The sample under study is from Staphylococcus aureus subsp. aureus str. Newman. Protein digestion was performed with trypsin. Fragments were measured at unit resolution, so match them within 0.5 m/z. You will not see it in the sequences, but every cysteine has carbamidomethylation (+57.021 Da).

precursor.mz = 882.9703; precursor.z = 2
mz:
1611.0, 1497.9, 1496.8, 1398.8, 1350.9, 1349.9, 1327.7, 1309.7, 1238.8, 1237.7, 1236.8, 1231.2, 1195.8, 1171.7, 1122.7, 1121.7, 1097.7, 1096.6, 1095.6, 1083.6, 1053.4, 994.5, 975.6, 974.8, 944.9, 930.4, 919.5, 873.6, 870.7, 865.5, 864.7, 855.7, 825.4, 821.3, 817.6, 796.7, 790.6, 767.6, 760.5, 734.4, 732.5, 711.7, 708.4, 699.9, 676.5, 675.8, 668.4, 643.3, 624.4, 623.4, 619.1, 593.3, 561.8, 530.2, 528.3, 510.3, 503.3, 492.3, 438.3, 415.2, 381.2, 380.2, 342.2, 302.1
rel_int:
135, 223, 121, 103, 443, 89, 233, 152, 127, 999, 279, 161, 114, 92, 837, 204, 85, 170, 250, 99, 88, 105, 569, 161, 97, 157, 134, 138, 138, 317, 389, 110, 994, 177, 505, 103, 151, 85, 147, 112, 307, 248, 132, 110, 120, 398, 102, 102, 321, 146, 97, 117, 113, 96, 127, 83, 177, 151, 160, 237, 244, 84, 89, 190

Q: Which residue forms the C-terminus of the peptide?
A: Lysine, K.

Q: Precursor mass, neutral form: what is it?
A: Computed: 1763.926 Da. Method: (m/z − 1.00728) × 2.

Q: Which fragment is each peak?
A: [(438.3, "y4"), (624.4, "y6"), (760.5, "y7"), (817.6, "y8"), (975.6, "y10"), (1122.7, "y11"), (1237.7, "y12"), (1350.9, "y13"), (675.8, "y13²⁺"), (732.5, "y14²⁺"), (825.4, "y16²⁺"), (302.1, "b3"), (415.2, "b4"), (528.3, "b5"), (643.3, "b6"), (790.6, "b7"), (1327.7, "b13"), (1398.8, "b14"), (699.9, "b14²⁺"), (1497.9, "b15"), (1611.0, "b16"), (510.3, "b5-H2O"), (930.4, "b9-H2O"), (1309.7, "b13-H2O"), (1238.8, "y12 iso1")]

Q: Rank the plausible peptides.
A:
1. DGEIIDFSAGK[Label:13C(6)15N(2)]GEAVLK[Label:13C(6)15N(2)] [secure]

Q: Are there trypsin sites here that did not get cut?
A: No missed sites.

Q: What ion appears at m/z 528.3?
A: m/z 528.3: b5, the first 5 residues (DGEII), charge 1+.

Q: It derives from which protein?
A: Aminopeptidase PepS (pepS, A0A0H3K9D2), residues 292 to 308.